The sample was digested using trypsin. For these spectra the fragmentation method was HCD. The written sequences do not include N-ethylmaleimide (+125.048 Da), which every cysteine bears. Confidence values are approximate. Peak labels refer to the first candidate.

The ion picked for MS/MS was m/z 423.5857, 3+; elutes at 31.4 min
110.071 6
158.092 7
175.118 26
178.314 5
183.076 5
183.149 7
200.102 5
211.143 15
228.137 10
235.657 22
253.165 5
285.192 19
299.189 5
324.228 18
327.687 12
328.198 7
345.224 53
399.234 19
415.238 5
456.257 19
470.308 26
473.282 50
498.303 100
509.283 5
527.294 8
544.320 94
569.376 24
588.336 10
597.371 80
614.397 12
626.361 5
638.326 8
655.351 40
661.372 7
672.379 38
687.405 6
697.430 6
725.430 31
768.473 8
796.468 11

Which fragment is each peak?
y1 = 175.118, y3 = 345.224, y4 = 473.282, y5 = 544.320, y6 = 672.379, b3 = 399.234, b4 = 498.303, b5 = 597.371, b5++ = 299.189, b6 = 725.430, b7 = 796.468, y1-NH3 = 158.092, y3-NH3 = 328.198, y4-NH3 = 456.257, y5-NH3 = 527.294, y6-NH3 = 655.351, b2-NH3 = 253.165, a4 = 470.308, a5 = 569.376, a6 = 697.430, a7 = 768.473, int(QA) = 200.102

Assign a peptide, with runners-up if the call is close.
IREVVQAQGIR
ID confidence: 99%

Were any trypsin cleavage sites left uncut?
Yes: after R2 (1 in all).

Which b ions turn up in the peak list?
b3, b4, b5, b6 and b7.